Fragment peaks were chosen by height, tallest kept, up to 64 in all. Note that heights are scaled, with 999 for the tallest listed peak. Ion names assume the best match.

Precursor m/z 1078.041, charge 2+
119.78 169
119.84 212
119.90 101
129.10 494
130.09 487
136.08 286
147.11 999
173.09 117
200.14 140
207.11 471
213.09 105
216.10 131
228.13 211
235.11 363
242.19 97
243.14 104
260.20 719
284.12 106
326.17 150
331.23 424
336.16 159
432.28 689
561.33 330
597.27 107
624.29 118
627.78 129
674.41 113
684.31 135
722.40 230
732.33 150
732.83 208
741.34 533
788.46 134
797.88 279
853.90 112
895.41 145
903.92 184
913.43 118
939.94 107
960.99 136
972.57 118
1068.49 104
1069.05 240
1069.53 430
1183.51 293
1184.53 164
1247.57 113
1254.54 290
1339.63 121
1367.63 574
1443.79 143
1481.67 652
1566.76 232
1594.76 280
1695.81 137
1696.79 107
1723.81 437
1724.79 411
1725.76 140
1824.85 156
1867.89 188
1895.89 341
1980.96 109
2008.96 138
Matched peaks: y1 = 147.11 | y2 = 260.20 | y3 = 331.23 | y4 = 432.28 | y5 = 561.33 | y6 = 674.41 | y7 = 788.46 | y9 = 972.57 | y13 = 1443.79 | y13 2+ = 722.40 | y17 2+ = 960.99 | b2 = 235.11 | b3 = 336.16 | b5 = 597.27 | b9 = 1068.49 | b10 = 1183.51 | b11 = 1254.54 | b11 2+ = 627.78 | b12 = 1367.63 | b12 2+ = 684.31 | b13 = 1481.67 | b13 2+ = 741.34 | b14 = 1594.76 | b14 2+ = 797.88 | b15 = 1723.81 | b16 = 1824.85 | b17 = 1895.89 | b18 = 2008.96 | y1-H2O = 129.10 | y1-NH3 = 130.09 | y2-H2O = 242.19 | b13-H2O 2+ = 732.33 | b13-NH3 2+ = 732.83 | b15-NH3 2+ = 853.90 | b16-H2O 2+ = 903.92 | a2 = 207.11 | a12 = 1339.63 | a14 = 1566.76 | a15 = 1695.81 | a17 = 1867.89 | a18 = 1980.96 | precursor-NH3 2+ = 1069.53 | int TA = 173.09 | int LN-CO = 200.14 | int TN = 216.10 | int LN = 228.13 | int IE = 243.14 | imm Y = 136.08
Call: AYTNFDAERDALNIETAIK
Certainty: secure
Modified residues: none
Cleavages seen: 14 of 18
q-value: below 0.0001
Observed mass: 2154.067 Da
Stretches of unproven order: A1-Y2, N4-F5, A7-R9

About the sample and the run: This one is from Homo sapiens. Sample details: material: integrin adhesion complexes from keratinocytes; time: 72 h culture; extract: DTBP-crosslinked integrin adhesion complex isolation, in-gel trypsin digestion. The peptides come from proteins digested with trypsin. Instrument: Q Exactive HF.